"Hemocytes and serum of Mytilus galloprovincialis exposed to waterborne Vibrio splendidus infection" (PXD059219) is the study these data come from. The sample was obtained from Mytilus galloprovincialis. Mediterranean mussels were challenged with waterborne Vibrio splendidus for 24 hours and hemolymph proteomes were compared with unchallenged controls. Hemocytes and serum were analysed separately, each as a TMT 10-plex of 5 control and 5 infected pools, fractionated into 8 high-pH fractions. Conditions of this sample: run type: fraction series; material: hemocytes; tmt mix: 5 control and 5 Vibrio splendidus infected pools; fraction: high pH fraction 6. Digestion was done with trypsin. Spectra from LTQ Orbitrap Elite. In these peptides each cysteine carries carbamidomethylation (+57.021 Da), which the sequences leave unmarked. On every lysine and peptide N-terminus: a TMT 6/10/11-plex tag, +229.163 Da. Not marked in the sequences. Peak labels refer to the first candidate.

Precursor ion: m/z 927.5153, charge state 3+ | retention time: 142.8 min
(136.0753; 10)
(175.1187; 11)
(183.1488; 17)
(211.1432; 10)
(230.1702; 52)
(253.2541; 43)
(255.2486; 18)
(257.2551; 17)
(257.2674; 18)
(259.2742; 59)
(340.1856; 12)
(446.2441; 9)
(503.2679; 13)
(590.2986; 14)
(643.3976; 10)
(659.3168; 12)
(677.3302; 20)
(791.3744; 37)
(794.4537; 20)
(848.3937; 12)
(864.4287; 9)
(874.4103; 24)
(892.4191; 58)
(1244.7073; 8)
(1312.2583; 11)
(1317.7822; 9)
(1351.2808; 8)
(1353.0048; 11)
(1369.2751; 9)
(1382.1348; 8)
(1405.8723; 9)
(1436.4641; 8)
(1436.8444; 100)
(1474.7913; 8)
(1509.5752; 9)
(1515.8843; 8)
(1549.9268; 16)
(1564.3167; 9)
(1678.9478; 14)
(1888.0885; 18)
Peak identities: y1 +R at 175.1187, y6 at 794.4537, y10 at 1436.8444, y11 +L at 1549.9268, b2 +TD at 446.2441, b3 +G at 503.2679, b4 +S at 590.2986, b5 +S at 677.3302, b6 +N at 791.3744, b7 +T at 892.4191, b5-H2O at 659.3168, b7-H2O at 874.4103, a7 at 864.4287, int PI-CO at 183.1488, int PI at 211.1432, int PIE at 340.1856, int PTSK at 643.3976, imm. Y at 136.0753, whole tag at 230.1702
Best candidate: TDGSSNTPIELPTSKPFYLVR, probability 0.99
Elemental formula: C120[13C]8H204N28[15N]2O38 | Share of listed intensity explained: 59% | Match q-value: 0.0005 | Residues the ladder does not order: T1-D2, P8-E10, P12-K15, P16-V20